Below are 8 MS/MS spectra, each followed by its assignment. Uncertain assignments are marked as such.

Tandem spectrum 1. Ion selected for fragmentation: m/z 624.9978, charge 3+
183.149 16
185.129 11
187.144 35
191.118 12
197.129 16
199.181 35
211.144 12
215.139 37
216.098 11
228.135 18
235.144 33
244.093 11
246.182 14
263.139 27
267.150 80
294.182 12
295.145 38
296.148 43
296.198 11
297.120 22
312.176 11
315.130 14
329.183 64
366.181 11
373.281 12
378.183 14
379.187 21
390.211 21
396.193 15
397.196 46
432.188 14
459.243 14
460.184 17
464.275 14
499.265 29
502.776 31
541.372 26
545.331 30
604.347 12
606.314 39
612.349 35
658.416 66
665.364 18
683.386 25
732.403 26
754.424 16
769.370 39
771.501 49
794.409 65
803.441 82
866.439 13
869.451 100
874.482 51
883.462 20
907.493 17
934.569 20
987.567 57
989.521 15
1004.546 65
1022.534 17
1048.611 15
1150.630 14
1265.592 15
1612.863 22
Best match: RENVLAADPLSNDALFK
Est. probability: 99%
Peak labels:
m/z 294.18: y_2
m/z 794.41: y_7
m/z 907.49: y_8
m/z 1004.55: y_9
m/z 502.78: y_9++
m/z 499.27: b_4
m/z 612.35: b_5
m/z 683.39: b_6
m/z 754.42: b_7
m/z 869.45: b_8

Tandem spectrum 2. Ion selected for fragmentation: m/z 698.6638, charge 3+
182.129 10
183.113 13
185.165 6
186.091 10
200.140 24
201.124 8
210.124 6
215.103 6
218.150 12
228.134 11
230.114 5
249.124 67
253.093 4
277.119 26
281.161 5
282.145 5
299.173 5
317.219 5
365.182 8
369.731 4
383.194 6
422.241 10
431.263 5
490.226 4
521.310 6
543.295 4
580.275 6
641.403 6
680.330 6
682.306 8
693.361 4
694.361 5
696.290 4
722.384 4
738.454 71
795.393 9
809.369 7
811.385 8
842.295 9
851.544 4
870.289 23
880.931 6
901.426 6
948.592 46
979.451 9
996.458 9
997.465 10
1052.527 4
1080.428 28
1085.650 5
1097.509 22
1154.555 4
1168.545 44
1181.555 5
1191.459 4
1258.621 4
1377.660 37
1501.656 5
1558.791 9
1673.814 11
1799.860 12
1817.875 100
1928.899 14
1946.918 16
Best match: FEGSDDDENHPLPPLNVAK
Est. probability: 99%
Peak labels:
m/z 218.15: y_2
m/z 317.22: y_3
m/z 431.26: y_4
m/z 641.40: y_6
m/z 738.45: y_7
m/z 369.73: y_7++
m/z 851.54: y_8
m/z 948.59: y_9
m/z 1085.65: y_10
m/z 722.38: y_13++
m/z 1558.79: y_14
m/z 1673.81: y_15
m/z 880.93: y_16++
m/z 1817.88: y_17
m/z 1946.92: y_18
m/z 277.12: b_2
m/z 200.14: y_2-H2O
m/z 201.12: y_2-NH3
m/z 1799.86: y_17-H2O
m/z 1928.90: y_18-H2O
m/z 249.12: a_2
m/z 228.13: internal LN
m/z 422.24: internal PPLN
m/z 521.31: internal PPLNV

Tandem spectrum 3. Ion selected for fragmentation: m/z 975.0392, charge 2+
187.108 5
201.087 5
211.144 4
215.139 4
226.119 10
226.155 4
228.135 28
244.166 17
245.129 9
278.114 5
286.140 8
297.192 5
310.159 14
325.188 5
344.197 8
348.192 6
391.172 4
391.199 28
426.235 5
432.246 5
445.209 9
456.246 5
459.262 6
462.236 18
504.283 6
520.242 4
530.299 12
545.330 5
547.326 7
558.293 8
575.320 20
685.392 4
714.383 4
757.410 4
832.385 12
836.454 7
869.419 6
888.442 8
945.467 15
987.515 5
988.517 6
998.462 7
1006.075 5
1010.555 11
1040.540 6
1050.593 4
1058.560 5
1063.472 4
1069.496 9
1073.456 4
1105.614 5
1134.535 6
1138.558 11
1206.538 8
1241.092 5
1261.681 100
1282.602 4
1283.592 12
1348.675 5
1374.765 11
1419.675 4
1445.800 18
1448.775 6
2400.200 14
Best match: LNYIAIPNTIYQDLIGK
Est. probability: 98%
Peak labels:
m/z 545.33: y_5
m/z 836.45: y_7
m/z 1050.59: y_9
m/z 1261.68: y_11
m/z 1374.77: y_12
m/z 1445.80: y_13
m/z 228.14: b_2
m/z 391.20: b_3
m/z 504.28: b_4
m/z 575.32: b_5
m/z 187.11: y_2-NH3
m/z 558.29: b_5-NH3
m/z 547.33: a_5
m/z 325.19: internal IPN
m/z 348.19: internal YIA
m/z 426.24: internal IPNT
m/z 462.24: internal NYIA
m/z 520.24: internal IYQD

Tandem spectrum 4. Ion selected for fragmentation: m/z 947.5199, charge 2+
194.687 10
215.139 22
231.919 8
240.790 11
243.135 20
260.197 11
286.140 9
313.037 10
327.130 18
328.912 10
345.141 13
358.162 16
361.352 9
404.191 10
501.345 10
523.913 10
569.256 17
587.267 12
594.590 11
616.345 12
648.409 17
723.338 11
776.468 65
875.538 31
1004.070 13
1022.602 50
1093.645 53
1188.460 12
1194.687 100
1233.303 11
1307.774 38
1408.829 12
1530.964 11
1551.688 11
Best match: LEDQTLTAFVGAFQLIK
Est. probability: 99%
Peak labels:
m/z 260.20: y_2
m/z 501.35: y_4
m/z 648.41: y_5
m/z 776.47: y_7
m/z 875.54: y_8
m/z 1022.60: y_9
m/z 1093.65: y_10
m/z 1194.69: y_11
m/z 1307.77: y_12
m/z 1408.83: y_13
m/z 243.14: b_2
m/z 358.16: b_3
m/z 587.27: b_5
m/z 569.26: b_5-H2O
m/z 215.14: a_2
m/z 327.13: internal DQT-H2O
m/z 345.14: internal DQT
m/z 404.19: internal GAFQ

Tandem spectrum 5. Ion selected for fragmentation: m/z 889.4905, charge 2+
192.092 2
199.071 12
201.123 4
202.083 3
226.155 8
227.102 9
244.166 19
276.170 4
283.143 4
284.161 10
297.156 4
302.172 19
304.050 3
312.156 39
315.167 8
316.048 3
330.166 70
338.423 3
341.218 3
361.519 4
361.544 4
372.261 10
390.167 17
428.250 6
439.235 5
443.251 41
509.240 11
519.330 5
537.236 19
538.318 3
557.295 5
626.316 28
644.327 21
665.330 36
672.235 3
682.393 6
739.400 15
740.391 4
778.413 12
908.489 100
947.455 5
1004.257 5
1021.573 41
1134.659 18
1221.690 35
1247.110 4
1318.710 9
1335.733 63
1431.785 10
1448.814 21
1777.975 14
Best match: [Acetyl]-MLRNILVRSTGSNFK
Est. probability: 60%
Peak labels:
m/z 1221.69: y_11
m/z 1335.73: y_12
m/z 443.25: b_3
m/z 557.30: b_4
m/z 276.17: y_2-H2O
m/z 1318.71: y_12-NH3
m/z 1777.98: p

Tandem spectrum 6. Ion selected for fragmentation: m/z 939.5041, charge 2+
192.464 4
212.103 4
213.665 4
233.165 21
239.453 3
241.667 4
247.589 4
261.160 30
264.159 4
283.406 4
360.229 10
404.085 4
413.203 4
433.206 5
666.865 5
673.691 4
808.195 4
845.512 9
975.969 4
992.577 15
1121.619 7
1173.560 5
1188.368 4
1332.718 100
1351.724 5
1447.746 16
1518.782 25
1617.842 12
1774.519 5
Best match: IFVADPNEFTTELLLR
Est. probability: 90%
Peak labels:
m/z 845.51: y_7
m/z 992.58: y_8
m/z 1121.62: y_9
m/z 1332.72: y_11
m/z 666.87: y_11++
m/z 1447.75: y_12
m/z 1518.78: y_13
m/z 1617.84: y_14
m/z 261.16: b_2
m/z 360.23: b_3
m/z 233.17: a_2
m/z 212.10: internal PN
m/z 433.21: internal FVAD

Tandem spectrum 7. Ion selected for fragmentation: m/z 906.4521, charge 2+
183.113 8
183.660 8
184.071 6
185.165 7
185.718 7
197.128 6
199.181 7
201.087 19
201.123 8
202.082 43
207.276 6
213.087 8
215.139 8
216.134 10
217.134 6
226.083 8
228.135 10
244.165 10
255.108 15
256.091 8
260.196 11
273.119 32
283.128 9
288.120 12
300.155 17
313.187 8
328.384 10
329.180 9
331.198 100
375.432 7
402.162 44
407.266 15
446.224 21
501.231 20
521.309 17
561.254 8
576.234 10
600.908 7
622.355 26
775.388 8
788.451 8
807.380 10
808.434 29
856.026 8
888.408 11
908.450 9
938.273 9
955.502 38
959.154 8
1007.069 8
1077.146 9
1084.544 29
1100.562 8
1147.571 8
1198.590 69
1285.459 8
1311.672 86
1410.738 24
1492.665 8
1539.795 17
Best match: NSAEVLNEFWTNFLK
Est. probability: 99%
Peak labels:
m/z 260.20: y_2
m/z 407.27: y_3
m/z 521.31: y_4
m/z 622.36: y_5
m/z 808.43: y_6
m/z 955.50: y_7
m/z 1084.54: y_8
m/z 1198.59: y_9
m/z 1311.67: y_10
m/z 1410.74: y_11
m/z 1539.80: y_12
m/z 202.08: b_2
m/z 273.12: b_3
m/z 402.16: b_4
m/z 501.23: b_5
m/z 184.07: b_2-H2O
m/z 255.11: b_3-H2O
m/z 256.09: b_3-NH3
m/z 201.09: internal AE
m/z 228.14: internal LN
m/z 288.12: internal SAE
m/z 300.16: internal AEV

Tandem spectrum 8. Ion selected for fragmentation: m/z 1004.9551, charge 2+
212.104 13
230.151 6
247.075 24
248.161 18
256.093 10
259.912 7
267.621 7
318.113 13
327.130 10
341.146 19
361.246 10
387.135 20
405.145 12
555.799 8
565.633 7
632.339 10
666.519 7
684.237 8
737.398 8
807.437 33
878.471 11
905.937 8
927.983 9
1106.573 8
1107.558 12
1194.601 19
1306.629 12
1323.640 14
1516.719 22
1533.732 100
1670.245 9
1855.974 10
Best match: MDASAPNESNNAANNFLTK
Est. probability: 99%
Peak labels:
m/z 248.16: y_2
m/z 361.25: y_3
m/z 807.44: y_7
m/z 878.47: y_8
m/z 1533.73: y_14
m/z 247.08: b_2
m/z 318.11: b_3
m/z 405.15: b_4
m/z 230.15: y_2-H2O
m/z 1516.72: y_14-NH3
m/z 387.14: b_4-H2O
m/z 212.10: internal PN
m/z 341.15: internal PNE

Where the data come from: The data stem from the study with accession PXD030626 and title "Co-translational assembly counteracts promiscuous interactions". The analysed material came from Saccharomyces cerevisiae. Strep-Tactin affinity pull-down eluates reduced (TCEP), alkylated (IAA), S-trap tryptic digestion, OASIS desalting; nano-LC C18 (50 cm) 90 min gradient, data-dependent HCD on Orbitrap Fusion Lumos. Proteolytic enzyme: trypsin. MS used: Orbitrap Fusion Lumos. Multiply charged fragments may be listed at their singly charged m/z, since the data were charge-deconvoluted.